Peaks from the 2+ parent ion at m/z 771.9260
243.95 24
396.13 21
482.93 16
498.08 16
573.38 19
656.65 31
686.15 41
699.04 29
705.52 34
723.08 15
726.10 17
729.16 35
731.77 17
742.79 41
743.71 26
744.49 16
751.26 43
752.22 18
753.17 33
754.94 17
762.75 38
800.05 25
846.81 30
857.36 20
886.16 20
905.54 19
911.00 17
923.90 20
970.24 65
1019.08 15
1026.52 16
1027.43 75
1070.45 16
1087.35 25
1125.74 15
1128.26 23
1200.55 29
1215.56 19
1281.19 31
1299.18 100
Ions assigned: 243.95 y_2+, 498.08 b_5-H2O+, 686.15 y_6+, 762.75 prec-H2O++, 800.05 y_7+, 857.36 b_9+, 970.24 y_9+, 1027.43 y_10+, 1128.26 y_11+, 1200.55 b_12+, 1215.56 y_12+
Candidate: VIDSTGGLNLTEVPK (confident)
Mods: none
Calculated mass: 1541.8301 Da
Share of listed intensity explained: 33%
Bond coverage: 8 of 14
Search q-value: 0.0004
Species: Trichococcus patagoniensis
Precursor neutral mass: 1541.837 Da
Stretches of unproven order: V1-D3, G7-L8, L10-E12, P14-K15

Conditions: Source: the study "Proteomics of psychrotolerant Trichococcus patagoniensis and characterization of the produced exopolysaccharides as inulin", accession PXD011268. Sample source (organism): Trichococcus patagoniensis. Cells lysed by French press; 40 µg protein run briefly on SDS gel, Coomassie stained, reduced and carbamidomethylated, cut into 4 slices, in-gel trypsin digestion; nanoLC–LTQ-Orbitrap XL MS/MS. Conditions of this sample: strain: DSM 18806T; material: cells; treatment: growth at 0 °C; extract: French press lysate, in-gel tryptic digest; fraction: gel slice b. Proteins were subjected to digestion with trypsin. Ion dissociation was performed by CID. Low-resolution MS/MS; allow 0.5 m/z on fragment masses.